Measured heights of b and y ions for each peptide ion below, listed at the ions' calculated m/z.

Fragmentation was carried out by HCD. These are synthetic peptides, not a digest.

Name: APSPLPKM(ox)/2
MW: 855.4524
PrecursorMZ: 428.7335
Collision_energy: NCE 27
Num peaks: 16
166.053 12 y1
169.097 40 b2
252.646 1 y4²⁺
256.129 31 b3
294.148 4 y2
301.173 38 y5²⁺
344.689 17 y6²⁺
353.182 1 b4
391.201 97 y3
393.215 77 y7²⁺
466.266 5 b5
504.285 17 y4
601.338 100 y5
688.370 75 y6
691.414 3 b7
785.423 7 y7

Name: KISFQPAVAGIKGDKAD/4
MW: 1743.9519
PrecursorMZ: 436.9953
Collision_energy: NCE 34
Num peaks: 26
134.045 69 y1
205.082 25 y2
242.186 38 b2
302.676 7 b5²⁺
317.164 15 y6²⁺
329.218 45 b3
333.177 14 y3
351.203 11 b6²⁺
373.706 5 y7²⁺
381.212 38 y12³⁺
402.217 25 y8²⁺
437.735 97 y9²⁺
476.287 72 b4
487.269 58 y10²⁺
500.285 14 b10²⁺
505.225 38 y5
514.300 6 b15³⁺
522.788 45 y11²⁺
571.314 100 y12²⁺
604.345 25 b5
633.320 44 y6
746.404 7 y7
803.426 40 y8
874.463 50 y9
973.531 16 y10
1044.568 10 y11

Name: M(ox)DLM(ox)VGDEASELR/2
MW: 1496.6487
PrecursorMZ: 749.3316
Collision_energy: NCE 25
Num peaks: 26
175.119 6 y1
263.070 21 b2
288.203 9 y2
376.154 37 b3
417.246 5 y3
488.241 1 y9²⁺
504.278 11 y4
523.189 38 b4
561.758 5 y10²⁺
575.315 11 y5
618.300 12 y11²⁺
622.258 26 b5
679.279 4 b6
704.357 12 y6
794.306 4 b7
819.384 10 y7
876.406 100 y8
923.349 3 b8
975.474 54 y9
994.386 3 b9
1081.418 1 b10
1122.510 40 y10
1210.460 2 b11
1235.594 10 y11
1323.544 2 b12
1350.621 2 y12

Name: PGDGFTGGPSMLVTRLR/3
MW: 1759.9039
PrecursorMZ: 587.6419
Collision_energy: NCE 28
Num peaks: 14
155.081 21 b2
175.119 9 y1
270.108 21 b3
327.130 9 b4
474.198 10 b5
565.329 11 y10²⁺
575.246 3 b6
593.840 34 y11²⁺
644.364 72 y12²⁺
717.898 27 y13²⁺
737.361 2 b15²⁺
746.409 51 y14²⁺
803.922 52 y15²⁺
832.433 100 y16²⁺

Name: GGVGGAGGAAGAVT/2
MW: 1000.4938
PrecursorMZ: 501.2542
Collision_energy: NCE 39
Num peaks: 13
115.050 3 b2
120.066 100 y1
214.119 10 b3
219.134 20 y2
271.140 8 b4
328.162 9 b5
399.199 8 b6
456.220 5 b7
513.242 5 b8
584.279 10 b9
655.316 4 b10
712.337 13 b11
783.374 6 b12

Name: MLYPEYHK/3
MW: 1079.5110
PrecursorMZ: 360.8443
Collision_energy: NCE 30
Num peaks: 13
142.589 1 y2²⁺
147.113 14 y1
224.121 6 y3²⁺
245.132 15 b2
284.172 44 y2
337.169 65 y5²⁺
408.195 4 b3
418.701 8 y6²⁺
447.235 37 y3
505.248 1 b4
576.278 25 y4
673.330 100 y5
836.394 5 y6

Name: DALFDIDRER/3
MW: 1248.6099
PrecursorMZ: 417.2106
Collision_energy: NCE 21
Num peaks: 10
175.119 2 y1
187.071 16 b2
230.635 2 y3²⁺
300.155 4 b3
344.690 7 y5²⁺
402.204 14 y6²⁺
460.263 1 y3
475.738 88 y7²⁺
532.280 100 y8²⁺
567.799 4 y9²⁺

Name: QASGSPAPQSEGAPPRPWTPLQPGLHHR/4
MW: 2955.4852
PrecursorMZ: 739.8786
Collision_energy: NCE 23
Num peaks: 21
175.119 8 y1
200.103 15 b2
225.122 18 y3²⁺
287.135 6 b3
358.701 14 y6²⁺
431.188 12 b5
527.799 9 y9²⁺
596.997 6 y15³⁺
599.278 22 b7
716.395 47 y6
786.745 100 y21³⁺
842.775 53 y23³⁺
871.786 8 y24³⁺
890.793 10 y25³⁺
894.992 36 y15²⁺
919.804 16 y26³⁺
930.511 6 y16²⁺
959.021 15 y17²⁺
1023.543 9 y18²⁺
1067.059 22 y19²⁺
1179.614 5 y21²⁺

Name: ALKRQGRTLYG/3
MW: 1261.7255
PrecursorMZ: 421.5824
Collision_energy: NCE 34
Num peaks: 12
185.128 5 b2
239.103 13 y2
405.756 9 b7²⁺
456.280 19 b8²⁺
475.762 8 y8²⁺
512.822 36 b9²⁺
539.809 100 y9²⁺
594.354 6 b10²⁺
596.352 55 y10²⁺
654.405 2 b6
666.357 4 y6
794.416 5 y7

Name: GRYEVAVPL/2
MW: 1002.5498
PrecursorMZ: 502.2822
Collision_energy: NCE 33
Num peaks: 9
132.102 3 y1
214.130 1 b2
229.155 100 y2
328.223 1 y3
338.674 1 b6²⁺
506.236 4 b4
605.304 6 b5
676.341 50 b6
775.410 45 b7

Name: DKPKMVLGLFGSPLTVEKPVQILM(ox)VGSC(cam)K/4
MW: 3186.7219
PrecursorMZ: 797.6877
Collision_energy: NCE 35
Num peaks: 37
147.113 49 y1
157.097 17 b4³⁺
244.129 45 b2
307.143 43 y2
341.182 13 b3
394.175 38 y3
425.237 7 b12³⁺
435.249 10 b8²⁺
451.197 80 y4
459.253 8 y12³⁺
462.238 8 y8²⁺
469.277 16 b4
550.265 55 y5
600.317 11 b5
624.328 26 y11²⁺
639.018 32 y17³⁺
688.375 28 y12²⁺
697.301 44 y6
699.386 21 b6
802.431 26 y14²⁺
810.385 50 y7
812.470 28 b7
852.955 69 y15²⁺
869.491 54 b8
909.497 33 y16²⁺
923.469 28 y8
958.023 62 y17²⁺
982.575 68 b9
1030.050 31 y19²⁺
1051.527 20 y9
1103.584 16 y20²⁺
1129.644 14 b10
1186.665 17 b11
1247.649 100 y11
1273.697 37 b12
1375.744 16 y12
1504.786 18 y13

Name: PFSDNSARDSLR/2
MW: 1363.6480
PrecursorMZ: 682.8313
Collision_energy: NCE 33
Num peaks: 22
175.119 54 y1
245.128 17 b2
288.203 3 y2
332.160 3 b3
359.204 1 y6²⁺
375.235 55 y3
402.720 3 y7²⁺
447.187 7 b4
459.741 100 y8²⁺
490.262 8 y4
517.255 4 y9²⁺
539.233 2 b10²⁺
560.771 7 y10²⁺
595.775 2 b11²⁺
634.305 9 y11²⁺
717.400 1 y6
875.401 4 b8
990.428 32 b9
1077.460 4 b10
1120.534 3 y10
1190.544 11 b11
1267.603 1 y11